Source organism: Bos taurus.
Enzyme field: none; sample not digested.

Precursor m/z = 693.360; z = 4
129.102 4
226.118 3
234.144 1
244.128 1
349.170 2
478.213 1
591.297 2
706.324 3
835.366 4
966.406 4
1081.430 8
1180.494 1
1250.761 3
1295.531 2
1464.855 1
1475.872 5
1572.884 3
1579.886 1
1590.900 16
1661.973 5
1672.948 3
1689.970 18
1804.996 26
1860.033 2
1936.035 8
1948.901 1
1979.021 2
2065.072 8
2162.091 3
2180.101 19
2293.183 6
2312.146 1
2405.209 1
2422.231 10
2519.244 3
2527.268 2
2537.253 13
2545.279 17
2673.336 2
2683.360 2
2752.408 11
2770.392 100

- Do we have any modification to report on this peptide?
  None to report.

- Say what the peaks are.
  234.144: y2, 349.170: y3, 478.213: y4, 591.297: y5, 706.324: y6, 835.366: y7, 966.406: y8, 1081.430: y9, 1180.494: y10, 1295.531: y11, 1948.901: y17, 2545.279: y22, 2673.336: y23, 226.118: b2, 1250.761: b11, 1475.872: b13, 1590.900: b14, 1689.970: b15, 1804.996: b16, 1936.035: b17, 2065.072: b18, 2180.101: b19, 2293.183: b20, 2422.231: b21, 2537.253: b22, 2527.268: y22-H2O, 1572.884: b14-H2O, 1672.948: b15-NH3, 2162.091: b19-H2O, 2405.209: b21-NH3, 2519.244: b22-H2O, 1661.973: a15, 2770.392: precursor, 244.128: internal DK

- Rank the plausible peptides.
  * PQPRSKKKTKAPQDVDMEDLEDKS 0.99

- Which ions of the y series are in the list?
  y2, y3, y4, y5, y6, y7, y8, y9, y10, y11, y17, y22 and y23.

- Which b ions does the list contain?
  b2, b11, b13, b14, b15, b16, b17, b18, b19, b20, b21 and b22.

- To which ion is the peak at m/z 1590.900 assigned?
  For m/z 1590.900, the assignment is b14: the first 14 residues (PQPRSKKKTKAPQD), charge 1+.